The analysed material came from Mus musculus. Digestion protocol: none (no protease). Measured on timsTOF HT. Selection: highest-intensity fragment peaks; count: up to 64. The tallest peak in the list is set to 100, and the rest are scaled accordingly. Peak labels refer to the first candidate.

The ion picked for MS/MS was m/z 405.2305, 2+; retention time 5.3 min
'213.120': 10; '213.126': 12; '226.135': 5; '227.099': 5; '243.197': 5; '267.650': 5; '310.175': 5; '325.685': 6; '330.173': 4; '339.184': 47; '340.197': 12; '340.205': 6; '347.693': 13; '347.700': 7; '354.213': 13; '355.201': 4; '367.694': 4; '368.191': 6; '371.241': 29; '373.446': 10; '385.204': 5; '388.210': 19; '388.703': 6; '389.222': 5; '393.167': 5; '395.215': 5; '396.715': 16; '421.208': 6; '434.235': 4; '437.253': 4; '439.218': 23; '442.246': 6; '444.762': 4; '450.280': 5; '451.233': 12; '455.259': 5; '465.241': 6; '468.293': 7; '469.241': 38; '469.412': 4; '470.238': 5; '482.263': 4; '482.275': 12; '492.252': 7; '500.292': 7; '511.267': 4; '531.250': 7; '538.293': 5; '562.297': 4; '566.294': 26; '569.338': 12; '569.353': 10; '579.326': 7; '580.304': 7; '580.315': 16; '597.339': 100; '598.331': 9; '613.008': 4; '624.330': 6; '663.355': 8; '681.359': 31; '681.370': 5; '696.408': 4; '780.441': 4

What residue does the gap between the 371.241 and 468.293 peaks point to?
The gap equals 97.052 and corresponds to proline (P), which has a residue mass of 97.053.

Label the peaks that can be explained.
mz,ion
213.126,y2 +PP
439.218,y4 +PE
624.330,y6 +GK
681.359,y7 +G
371.241,b4
468.293,b5 +P
597.339,b6 +E
347.700,b7^2 +P
421.208,y4-H2O
663.355,y7-H2O
354.213,b4-NH3
450.280,b5-H2O
226.135,b5-NH3^2
579.326,b6-H2O
580.304,b6-NH3
339.184,b7-NH3^2
569.338,a6
396.715,prec-NH3^2
340.197,internal GGKP
355.201,internal KPE

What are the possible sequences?
KGGKPEPP - confident

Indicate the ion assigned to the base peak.
m/z 597.339, ion b6, the first 6 residues (KGGKPE), charge 1+.

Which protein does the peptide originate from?
Small ribosomal subunit protein uS3 (Rps3, P62908), residues 227 to 234.